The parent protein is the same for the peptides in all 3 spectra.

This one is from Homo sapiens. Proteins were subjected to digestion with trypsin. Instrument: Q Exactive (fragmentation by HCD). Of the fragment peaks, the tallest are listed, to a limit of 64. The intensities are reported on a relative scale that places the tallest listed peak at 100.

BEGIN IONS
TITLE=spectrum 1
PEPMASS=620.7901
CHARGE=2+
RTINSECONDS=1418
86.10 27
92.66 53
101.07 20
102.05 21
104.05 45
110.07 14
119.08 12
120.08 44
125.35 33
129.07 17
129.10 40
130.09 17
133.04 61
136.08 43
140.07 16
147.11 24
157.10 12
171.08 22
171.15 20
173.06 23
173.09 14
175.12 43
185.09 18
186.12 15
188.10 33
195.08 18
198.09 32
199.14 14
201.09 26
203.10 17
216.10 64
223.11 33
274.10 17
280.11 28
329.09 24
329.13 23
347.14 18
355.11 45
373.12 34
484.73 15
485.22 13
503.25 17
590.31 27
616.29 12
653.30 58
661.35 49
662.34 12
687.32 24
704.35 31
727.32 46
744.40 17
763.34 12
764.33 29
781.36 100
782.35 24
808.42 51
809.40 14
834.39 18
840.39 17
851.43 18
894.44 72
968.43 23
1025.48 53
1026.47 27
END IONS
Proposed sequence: NTMIQSNYNR 99%
Annotated peaks:
175.12: y_1
653.30: y_5
781.36: y_6
894.44: y_7
1025.48: y_8
216.10: b_2
347.14: b_3
763.34: y_6-H2O
764.33: y_6-NH3
198.09: b_2-H2O
329.13: b_3-H2O
188.10: a_2
86.10: L/I immonium
101.07: Q immonium
104.05: M immonium
136.08: Y immonium

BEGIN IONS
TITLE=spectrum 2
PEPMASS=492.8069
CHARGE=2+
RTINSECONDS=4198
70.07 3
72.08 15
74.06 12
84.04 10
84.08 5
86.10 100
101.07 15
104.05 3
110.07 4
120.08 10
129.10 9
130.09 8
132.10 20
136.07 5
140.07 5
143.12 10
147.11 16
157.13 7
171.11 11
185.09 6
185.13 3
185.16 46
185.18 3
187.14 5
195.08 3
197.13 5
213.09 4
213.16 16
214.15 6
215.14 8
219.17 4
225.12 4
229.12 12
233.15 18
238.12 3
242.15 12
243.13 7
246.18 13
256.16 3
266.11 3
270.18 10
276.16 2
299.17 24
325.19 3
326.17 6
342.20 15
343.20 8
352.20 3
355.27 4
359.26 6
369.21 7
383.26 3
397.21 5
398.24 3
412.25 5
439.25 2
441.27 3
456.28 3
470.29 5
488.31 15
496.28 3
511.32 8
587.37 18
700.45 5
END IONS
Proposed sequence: LVGIQIQTL 99%
Annotated peaks:
132.10: y_1
233.15: y_2
213.16: b_2
270.18: b_3
383.26: b_4
511.32: b_5
215.14: y_2-H2O
343.20: y_3-H2O
456.28: y_4-H2O
185.16: a_2
355.27: a_4
143.12: internal-GI-CO
171.11: internal-GI
214.15: internal-IQ-CO
242.15: internal-IQ
299.17: internal-GIQ
398.24: internal-VGIQ
412.25: internal-GIQI
72.08: V immonium
74.06: T immonium
84.04: Q-NH3 immonium
86.10: L/I immonium
101.07: Q immonium

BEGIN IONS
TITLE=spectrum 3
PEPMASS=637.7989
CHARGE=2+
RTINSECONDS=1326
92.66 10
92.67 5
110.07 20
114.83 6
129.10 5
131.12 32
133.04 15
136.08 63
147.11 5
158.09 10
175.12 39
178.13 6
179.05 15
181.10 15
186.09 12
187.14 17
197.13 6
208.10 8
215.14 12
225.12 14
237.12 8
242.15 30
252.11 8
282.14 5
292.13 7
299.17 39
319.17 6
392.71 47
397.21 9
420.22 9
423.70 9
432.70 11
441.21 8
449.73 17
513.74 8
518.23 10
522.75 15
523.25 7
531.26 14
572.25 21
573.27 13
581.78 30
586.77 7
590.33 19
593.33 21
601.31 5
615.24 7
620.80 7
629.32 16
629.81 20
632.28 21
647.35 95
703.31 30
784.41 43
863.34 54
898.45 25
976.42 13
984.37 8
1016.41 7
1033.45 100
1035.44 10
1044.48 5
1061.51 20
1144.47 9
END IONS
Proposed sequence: IQGLC(cam)ANNNDR 99%
Annotated peaks:
175.12: y_1
518.23: y_4
632.28: y_5
703.31: y_6
863.34: y_7
1033.45: y_9
242.15: b_2
299.17: b_3
158.09: y_1-NH3
615.24: y_5-NH3
1016.41: y_9-NH3
1144.47: y_10-NH3
572.25: y_10-H2O++
225.12: b_2-NH3
282.14: b_3-NH3
133.04: C(cam) immonium

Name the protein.
Transcobalamin-1 (TCN1, P20061).

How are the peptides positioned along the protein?
NTMIQSNYNR (41-50), LVGIQIQTL (63-71), IQGLCANNNDR (389-399).

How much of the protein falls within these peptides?
A total of 30 of 433 residues (7%).